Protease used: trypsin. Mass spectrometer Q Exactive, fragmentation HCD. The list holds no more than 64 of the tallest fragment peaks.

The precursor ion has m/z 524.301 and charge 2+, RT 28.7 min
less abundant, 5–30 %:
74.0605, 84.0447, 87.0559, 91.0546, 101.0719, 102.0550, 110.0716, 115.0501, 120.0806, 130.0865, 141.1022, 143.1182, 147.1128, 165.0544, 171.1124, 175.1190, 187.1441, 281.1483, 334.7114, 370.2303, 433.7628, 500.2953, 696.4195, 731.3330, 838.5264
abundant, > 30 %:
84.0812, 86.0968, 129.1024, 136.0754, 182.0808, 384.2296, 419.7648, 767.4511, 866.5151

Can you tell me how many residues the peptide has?
The peptide has 8 residues.

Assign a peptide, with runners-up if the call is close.
TK[+114.0429]RPVAVY (confidence 98%)

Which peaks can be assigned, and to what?
182.0808 = y1 +Y, 281.1483 = y2 +V, 500.2953 = b3 +TK[+114.0429]R, 696.4195 = b5 +PV, 767.4511 = b6 +A, 384.2296 = b6²⁺, 866.5151 = b7 +V, 433.7628 = b7²⁺, 74.0605 = a1, 838.5264 = a7, 136.0754 = immonium Y

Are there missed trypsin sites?
It has none.

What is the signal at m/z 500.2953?
The signal at m/z 500.2953 corresponds to b3, namely the first 3 residues (TKR), charge 1+.

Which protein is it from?
Rho GTPase-activating protein 10 (Arhgap10, Q6Y5D8), residues 607 to 614.